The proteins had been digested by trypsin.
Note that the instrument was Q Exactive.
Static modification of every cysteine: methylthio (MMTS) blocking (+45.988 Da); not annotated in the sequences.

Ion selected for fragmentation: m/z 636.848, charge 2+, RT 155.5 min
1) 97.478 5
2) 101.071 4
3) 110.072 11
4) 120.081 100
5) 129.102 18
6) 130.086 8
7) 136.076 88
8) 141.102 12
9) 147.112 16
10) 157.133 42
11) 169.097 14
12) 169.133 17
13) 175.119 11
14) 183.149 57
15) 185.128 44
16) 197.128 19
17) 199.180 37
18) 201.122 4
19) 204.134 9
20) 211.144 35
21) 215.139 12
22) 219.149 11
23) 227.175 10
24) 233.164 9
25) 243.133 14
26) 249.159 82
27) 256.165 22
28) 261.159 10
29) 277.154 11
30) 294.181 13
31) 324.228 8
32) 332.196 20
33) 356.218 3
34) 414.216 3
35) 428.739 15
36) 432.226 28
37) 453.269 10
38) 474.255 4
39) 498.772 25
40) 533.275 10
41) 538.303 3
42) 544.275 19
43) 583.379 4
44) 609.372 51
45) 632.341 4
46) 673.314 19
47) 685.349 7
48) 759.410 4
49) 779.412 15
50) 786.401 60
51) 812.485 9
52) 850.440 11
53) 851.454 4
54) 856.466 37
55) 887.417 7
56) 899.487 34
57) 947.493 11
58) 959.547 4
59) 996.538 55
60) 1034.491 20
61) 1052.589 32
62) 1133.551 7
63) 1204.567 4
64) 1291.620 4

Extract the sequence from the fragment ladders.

Given a precursor m/z of 636.848 and a charge of 2+, the neutral mass equals 1271.681 Da.

Stepping through the y ions from the C-terminus, beginning from water plus a proton (19.018):
y1 147.112: +128.094 = K
y2 294.181: +147.069 = F
y4 544.275: +250.094 = a mass that would fit S + Y
y5 673.314: +129.039 = E
y6 786.401: +113.087 = L/I
y7 899.487: +113.086 = L/I
y8 996.538: +97.051 = P
From: last y ion; to: whole peptide (MH+); difference: 276.15 = a mass that would fit L/I + Y

These singly charged ions give only part of the sequence: [276.15]PLLE[250.094]FK. L is written for L/I.

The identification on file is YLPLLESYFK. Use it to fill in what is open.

The gap of 276.15 is YL, calculated 276.147.
The gap of 250.094 is SY, calculated 250.095.
Its calculated mass is 1271.680 Da, and the precursor gives 1271.681.

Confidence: 0.99
What each peak is: 147.112 = y1 +K | 294.181 = y2 +F | 544.275 = y4 +SY | 673.314 = y5 +E | 786.401 = y6 +L | 899.487 = y7 +L | 996.538 = y8 +P | 498.772 = y8^2 | 277.154 = b2 +YL | 129.102 = y1-18 | 130.086 = y1-17 | 249.159 = a2 | 183.149 = int(LP-28) | 199.180 = int(LL-28) | 211.144 = int(LP) | 215.139 = int(LE-28) | 227.175 = int(LL) | 243.133 = int(LE) | 324.228 = int(LPL) | 356.218 = int(LLE) | 453.269 = int(PLLE) | 120.081 = imm F | 136.076 = imm Y